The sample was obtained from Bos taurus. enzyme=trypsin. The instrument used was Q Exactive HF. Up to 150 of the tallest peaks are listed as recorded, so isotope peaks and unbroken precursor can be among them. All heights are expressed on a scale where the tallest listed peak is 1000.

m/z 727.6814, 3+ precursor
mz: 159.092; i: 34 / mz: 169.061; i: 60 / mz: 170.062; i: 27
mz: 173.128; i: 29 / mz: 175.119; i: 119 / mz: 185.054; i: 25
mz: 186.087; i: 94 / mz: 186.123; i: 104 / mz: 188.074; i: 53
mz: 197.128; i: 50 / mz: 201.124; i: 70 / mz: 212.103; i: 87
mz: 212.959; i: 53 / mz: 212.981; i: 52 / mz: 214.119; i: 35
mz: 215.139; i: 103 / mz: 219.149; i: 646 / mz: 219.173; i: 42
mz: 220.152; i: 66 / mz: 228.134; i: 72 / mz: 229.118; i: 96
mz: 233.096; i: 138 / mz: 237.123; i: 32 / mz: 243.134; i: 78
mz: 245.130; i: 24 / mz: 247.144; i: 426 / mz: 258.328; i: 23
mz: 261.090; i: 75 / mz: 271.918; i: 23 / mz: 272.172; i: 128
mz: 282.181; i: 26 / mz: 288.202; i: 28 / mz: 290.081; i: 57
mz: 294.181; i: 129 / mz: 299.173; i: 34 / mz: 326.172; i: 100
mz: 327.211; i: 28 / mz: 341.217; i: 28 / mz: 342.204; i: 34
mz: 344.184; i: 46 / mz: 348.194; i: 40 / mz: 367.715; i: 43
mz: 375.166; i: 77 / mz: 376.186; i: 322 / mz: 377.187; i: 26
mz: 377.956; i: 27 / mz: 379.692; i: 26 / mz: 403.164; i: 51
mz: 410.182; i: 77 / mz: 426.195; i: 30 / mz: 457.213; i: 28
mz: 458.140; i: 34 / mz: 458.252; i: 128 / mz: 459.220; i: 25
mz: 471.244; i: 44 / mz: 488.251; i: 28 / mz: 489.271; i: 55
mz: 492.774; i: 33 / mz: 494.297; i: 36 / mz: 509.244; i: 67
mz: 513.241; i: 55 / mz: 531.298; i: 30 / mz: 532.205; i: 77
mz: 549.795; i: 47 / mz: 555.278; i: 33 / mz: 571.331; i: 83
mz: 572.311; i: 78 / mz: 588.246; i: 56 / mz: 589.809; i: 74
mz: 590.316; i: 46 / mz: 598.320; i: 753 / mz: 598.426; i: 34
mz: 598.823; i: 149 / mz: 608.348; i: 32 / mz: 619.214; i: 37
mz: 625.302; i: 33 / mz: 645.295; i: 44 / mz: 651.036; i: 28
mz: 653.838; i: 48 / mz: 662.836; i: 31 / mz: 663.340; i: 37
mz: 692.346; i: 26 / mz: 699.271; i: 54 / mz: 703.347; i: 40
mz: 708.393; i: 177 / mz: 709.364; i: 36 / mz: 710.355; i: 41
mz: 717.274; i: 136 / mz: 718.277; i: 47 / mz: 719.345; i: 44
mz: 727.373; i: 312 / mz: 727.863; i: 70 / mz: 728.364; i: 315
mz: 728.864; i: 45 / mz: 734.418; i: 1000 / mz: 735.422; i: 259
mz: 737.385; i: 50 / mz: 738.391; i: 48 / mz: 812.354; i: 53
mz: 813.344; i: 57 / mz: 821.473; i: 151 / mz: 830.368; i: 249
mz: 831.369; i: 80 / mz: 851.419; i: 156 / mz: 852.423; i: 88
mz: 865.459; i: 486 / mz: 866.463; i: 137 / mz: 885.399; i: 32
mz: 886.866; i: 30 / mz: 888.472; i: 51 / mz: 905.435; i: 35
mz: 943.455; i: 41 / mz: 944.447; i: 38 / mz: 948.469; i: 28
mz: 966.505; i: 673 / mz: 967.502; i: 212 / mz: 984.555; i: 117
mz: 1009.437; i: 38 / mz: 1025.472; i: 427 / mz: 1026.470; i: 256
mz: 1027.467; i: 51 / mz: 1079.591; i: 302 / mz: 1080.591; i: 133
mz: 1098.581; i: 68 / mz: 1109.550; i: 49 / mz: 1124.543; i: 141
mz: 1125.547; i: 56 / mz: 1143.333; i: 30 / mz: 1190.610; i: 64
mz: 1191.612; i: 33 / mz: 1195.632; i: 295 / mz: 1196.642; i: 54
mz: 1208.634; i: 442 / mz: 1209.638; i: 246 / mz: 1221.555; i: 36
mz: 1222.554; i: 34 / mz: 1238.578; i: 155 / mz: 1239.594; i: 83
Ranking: {"GQC(+71.04)DLELINVC(+71.04)NENSLFK": "secure"}
Elemental formula: C92H149N25O32S2
Calculated monoisotopic mass: 2180.0242 Da
Error: -0.8 ppm
Backbone bonds with an ion: 11 of 17
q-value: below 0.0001
Protein match: Clathrin heavy chain 1 (CLTC, P49951)
Position in protein: 924-941
Protein's organism: Bos taurus
Observed mass: 2180.022 Da
Assigned peaks: y2 294.181 | y4 494.297 | y5 608.348 | y6 737.385 | y7 851.419 | y8 1025.472 | y8++ 513.241 | y9 1124.543 | y10 1238.578 | b2 186.087 | b5 588.246 | b7 830.368 | b8 943.455 | y10-NH3 1221.555 | b2-NH3 169.061 | b4-NH3 458.140 | b6-H2O 699.271 | b7-H2O 812.354 | b7-NH3 813.344 | y6 iso1 738.391 | b7 iso1 831.369 | y7 iso1 852.423 | y8 iso1 1026.470 | y8 iso2 1027.467 | y9 iso1 1125.547 | y10-NH3 iso1 1222.554